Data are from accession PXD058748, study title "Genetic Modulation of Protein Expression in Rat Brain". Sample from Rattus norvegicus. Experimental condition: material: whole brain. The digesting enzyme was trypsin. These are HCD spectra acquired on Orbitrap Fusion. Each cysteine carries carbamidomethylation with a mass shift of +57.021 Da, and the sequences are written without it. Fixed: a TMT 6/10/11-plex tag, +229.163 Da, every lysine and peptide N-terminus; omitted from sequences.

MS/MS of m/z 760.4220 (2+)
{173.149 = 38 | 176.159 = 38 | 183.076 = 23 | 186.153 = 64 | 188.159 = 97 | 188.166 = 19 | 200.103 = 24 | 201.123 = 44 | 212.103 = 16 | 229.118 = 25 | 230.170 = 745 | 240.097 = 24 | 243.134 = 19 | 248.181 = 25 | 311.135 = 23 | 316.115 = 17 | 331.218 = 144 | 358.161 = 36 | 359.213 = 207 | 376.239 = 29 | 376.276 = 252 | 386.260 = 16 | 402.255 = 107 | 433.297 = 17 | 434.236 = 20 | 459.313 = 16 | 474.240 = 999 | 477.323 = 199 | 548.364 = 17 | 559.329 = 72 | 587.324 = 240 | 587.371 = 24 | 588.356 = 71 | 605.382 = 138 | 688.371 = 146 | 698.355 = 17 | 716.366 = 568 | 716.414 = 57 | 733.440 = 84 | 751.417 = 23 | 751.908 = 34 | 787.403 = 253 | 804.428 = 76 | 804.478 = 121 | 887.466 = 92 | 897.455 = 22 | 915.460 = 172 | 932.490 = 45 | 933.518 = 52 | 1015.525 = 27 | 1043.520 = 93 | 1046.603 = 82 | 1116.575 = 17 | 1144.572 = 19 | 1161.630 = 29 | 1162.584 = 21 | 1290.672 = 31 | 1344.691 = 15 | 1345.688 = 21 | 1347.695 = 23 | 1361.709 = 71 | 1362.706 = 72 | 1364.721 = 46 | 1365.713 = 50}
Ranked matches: {"EDLEAQQTK": 0.99}
PTMs: only the fixed ones
Formula: C59[13C]8H112N14[15N]2O23
Precursor mass error: -0.1 ppm
Explained intensity: 83%
Cleavages seen: 8 of 8
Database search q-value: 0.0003
Neutral mass: 1518.829 Da
Identified fragments: 200.103 (int AQ), 201.123 (int DL-CO), 229.118 (int DL), 230.170 (cleaved tag), 243.134 (int LE), 331.218 (a1), 358.161 (int DLE), 359.213 (b1), 376.276 (y1), 459.313 (y2-H2O), 474.240 (b2), 477.323 (y2), 559.329 (a3), 587.324 (b3), 587.371 (y3-H2O), 588.356 (y3-NH3), 605.382 (y3), 688.371 (a4), 698.355 (b4-H2O), 716.366 (b4), 716.414 (y4-NH3), 733.440 (y4), 751.417 (precursor-H2O++), 751.908 (precursor-NH3++), 787.403 (b5), 804.478 (y5), 887.466 (a6), 897.455 (b6-H2O), 915.460 (b6), 933.518 (y6), 1015.525 (a7), 1043.520 (b7), 1046.603 (y7), 1116.575 (a8), 1144.572 (b8), 1161.630 (y8)